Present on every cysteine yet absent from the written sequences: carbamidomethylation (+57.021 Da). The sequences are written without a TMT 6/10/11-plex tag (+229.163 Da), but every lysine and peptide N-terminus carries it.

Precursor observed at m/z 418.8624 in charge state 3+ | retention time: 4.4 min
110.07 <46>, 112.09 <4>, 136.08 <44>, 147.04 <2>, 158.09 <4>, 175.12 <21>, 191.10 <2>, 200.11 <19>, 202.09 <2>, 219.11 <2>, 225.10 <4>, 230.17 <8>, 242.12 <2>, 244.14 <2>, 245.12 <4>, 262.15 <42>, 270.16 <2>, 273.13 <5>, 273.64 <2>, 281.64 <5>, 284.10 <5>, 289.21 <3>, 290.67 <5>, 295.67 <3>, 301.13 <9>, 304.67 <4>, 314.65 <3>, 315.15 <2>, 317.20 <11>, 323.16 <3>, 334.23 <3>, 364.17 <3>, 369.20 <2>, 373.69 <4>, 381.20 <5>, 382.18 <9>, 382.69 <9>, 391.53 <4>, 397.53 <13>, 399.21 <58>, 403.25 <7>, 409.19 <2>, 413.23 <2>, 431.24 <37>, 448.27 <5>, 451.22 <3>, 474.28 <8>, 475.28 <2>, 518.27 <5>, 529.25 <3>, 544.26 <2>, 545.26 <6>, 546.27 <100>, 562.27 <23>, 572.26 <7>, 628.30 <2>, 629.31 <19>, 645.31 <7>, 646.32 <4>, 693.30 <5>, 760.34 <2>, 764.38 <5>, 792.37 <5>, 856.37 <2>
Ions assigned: 175.12 (y1), 262.15 (y2), 399.21 (y3), 200.11 (y3 2+), 562.27 (y4), 281.64 (y4 2+), 317.20 (b1), 431.24 (b2), 546.27 (b3), 693.30 (b4), 856.37 (b5), 158.09 (y1-NH3), 244.14 (y2-H2O), 245.12 (y2-NH3), 381.20 (y3-H2O), 382.18 (y3-NH3), 191.10 (y3-H2O 2+), 273.13 (y4-NH3 2+), 645.31 (y5-CH4SO), 760.34 (y6-CH4SO), 413.23 (b2-H2O), 529.25 (b3-NH3), 629.31 (b4-CH4SO), 792.37 (b5-CH4SO), 289.21 (a1), 403.25 (a2), 518.27 (a3), 397.53 (prec-CH4SO 3+), 225.10 (HS internal), 301.13 (YH internal), 110.07 (immonium H), 112.09 (immonium R-NH3), 136.08 (immonium Y), 230.17 (intact tag)
Candidate sequences:
1. SNDM[Oxidation]YHSR [0.99]
Precursor mass error: -0.6 ppm
Intensity explained: 83%
Bond coverage: 7 of 7
Organism: Homo sapiens
Neutral mass: 1253.565 Da
Specificity: one end was not made by the enzyme

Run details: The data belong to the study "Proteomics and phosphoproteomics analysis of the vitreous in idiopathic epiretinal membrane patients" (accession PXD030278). Origin (species): Homo sapiens. Sample conditions: material: vitreous humor. Proteins were cut into peptides with trypsin. Fragmentation: HCD; instrument: Orbitrap Exploris 480.